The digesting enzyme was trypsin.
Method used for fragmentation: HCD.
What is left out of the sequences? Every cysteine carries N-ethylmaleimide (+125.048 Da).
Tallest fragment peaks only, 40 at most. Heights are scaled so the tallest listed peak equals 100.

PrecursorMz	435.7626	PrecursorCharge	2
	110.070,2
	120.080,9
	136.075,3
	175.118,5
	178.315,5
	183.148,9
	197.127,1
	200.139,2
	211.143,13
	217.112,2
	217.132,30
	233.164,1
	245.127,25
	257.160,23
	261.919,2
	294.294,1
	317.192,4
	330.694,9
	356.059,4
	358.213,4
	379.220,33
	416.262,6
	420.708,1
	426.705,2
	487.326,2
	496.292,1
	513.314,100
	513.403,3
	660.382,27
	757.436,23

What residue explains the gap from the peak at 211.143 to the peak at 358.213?
The two peaks differ by 147.070; this matches phenylalanine (F), residue mass 147.068.

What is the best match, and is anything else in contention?
IPFPVAAR
Confidence: very high, 99%
Not ruled out: -

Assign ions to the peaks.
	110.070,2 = unknown
	120.080,9 = imm F
	136.075,3 = unknown
	175.118,5 = y1
	178.315,5 = unknown
	183.148,9 = a2
	197.127,1 = internal-PV
	200.139,2 = unknown
	211.143,13 = b2
	217.112,2 = unknown
	217.132,30 = internal-PF-CO
	233.164,1 = unknown
	245.127,25 = internal-PF
	257.160,23 = y5^2
	261.919,2 = unknown
	294.294,1 = unknown
	317.192,4 = y3
	330.694,9 = y6^2
	356.059,4 = unknown
	358.213,4 = b3
	379.220,33 = y7^2
	416.262,6 = y4
	420.708,1 = unknown
	426.705,2 = unknown
	487.326,2 = unknown
	496.292,1 = y5-NH3
	513.314,100 = y5
	513.403,3 = unknown
	660.382,27 = y6
	757.436,23 = y7